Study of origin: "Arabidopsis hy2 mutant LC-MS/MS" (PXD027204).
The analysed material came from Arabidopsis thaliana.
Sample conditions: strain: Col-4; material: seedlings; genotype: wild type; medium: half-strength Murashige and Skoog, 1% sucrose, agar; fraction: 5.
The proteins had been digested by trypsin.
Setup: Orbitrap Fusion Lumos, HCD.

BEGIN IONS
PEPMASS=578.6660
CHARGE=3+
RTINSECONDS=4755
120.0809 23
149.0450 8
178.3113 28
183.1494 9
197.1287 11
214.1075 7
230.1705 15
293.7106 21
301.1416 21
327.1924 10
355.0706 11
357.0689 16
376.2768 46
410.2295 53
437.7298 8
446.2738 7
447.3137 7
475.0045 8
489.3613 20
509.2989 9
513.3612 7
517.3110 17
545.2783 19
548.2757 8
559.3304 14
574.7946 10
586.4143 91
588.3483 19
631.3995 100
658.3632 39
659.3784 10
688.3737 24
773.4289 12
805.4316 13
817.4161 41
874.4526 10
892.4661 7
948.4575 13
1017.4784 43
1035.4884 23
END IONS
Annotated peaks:
mz,ion
376.2768,y1 +K[+229.1629]
489.3613,y2 +L
586.4143,y3 +P
293.7106,y3++
559.3304,b3 +[+229.1629]-TVE
688.3737,b4 +E
817.4161,b5 +E
948.4575,b6 +M
1035.4884,b7 +S
1017.4784,b7-H2O
230.1705,cleaved tag
Interpretation: [+229.1629]-TVEEEMSIPLK[+229.1629] (confident, 99%)
Theoretical neutral mass: 1732.9687 Da
Mass error: +4.3 ppm
From protein: NADH dehydrogenase [ubiquinone] flavoprotein 1, mitochondrial (At5g08530, Q9FNN5)
Position in protein: 310-320
Species: Arabidopsis thaliana
Neutral mass: 1732.976 Da